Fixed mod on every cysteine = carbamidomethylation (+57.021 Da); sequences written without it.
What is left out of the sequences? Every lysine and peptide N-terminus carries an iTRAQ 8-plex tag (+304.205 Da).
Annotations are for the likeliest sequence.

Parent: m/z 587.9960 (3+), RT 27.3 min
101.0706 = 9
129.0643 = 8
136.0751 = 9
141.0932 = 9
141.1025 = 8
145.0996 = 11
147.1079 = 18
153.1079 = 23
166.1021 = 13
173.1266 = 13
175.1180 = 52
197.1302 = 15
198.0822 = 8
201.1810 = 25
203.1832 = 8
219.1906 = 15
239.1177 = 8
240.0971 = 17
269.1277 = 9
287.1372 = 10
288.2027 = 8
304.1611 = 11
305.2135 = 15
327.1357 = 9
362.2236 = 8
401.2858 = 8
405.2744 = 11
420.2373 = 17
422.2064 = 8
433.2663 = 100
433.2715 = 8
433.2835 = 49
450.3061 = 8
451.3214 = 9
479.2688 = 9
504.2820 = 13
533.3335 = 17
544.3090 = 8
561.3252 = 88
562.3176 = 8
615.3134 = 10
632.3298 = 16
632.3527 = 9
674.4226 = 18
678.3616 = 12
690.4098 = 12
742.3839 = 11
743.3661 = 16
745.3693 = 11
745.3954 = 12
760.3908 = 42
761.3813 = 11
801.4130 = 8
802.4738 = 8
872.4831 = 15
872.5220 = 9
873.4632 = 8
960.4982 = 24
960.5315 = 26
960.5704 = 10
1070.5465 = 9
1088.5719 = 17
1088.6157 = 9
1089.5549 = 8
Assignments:
m/z 175.1180: y1 +R
m/z 304.1611: y2 +E
m/z 504.2820: y4 +SI
m/z 632.3298: y5 +Q
m/z 760.3908: y6 +Q
m/z 873.4632: y7 +I
m/z 960.4982: y8 +S
m/z 1088.5719: y9 +Q
m/z 433.2715: b1 +Q
m/z 561.3252: b2 +Q
m/z 674.4226: b3 +I
m/z 802.4738: b4 +Q
m/z 287.1372: y2-NH3
m/z 615.3134: y5-NH3
m/z 742.3839: y6-H2O
m/z 743.3661: y6-NH3
m/z 1070.5465: y9-H2O
m/z 544.3090: b2-NH3
m/z 872.4831: b5-NH3
m/z 405.2744: a1
m/z 533.3335: a2
m/z 101.0706: immonium Q
m/z 305.2135: intact tag
Sequence: QQIQSIQQSIER
Confidence in the match: 99%
Mods: only the fixed ones; Chemical formula: C67[13C]7H128N23[15N]O25; Monoisotopic mass: 1760.9688 Da; Intensity explained: 42%; Bond coverage: 10 of 11; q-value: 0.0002; From protein: NHP2-like protein 1 (SNU13, A0ABI7ZC32); Protein positions: 118-129; Protein's organism: Felis catus

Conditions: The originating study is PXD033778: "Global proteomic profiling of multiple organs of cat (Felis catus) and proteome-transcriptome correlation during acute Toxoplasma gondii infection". This sample is of Felis catus origin. Recorded for this sample: time: 7 days post-infection. Proteins were digested with trypsin. Recorded on TripleTOF 5600.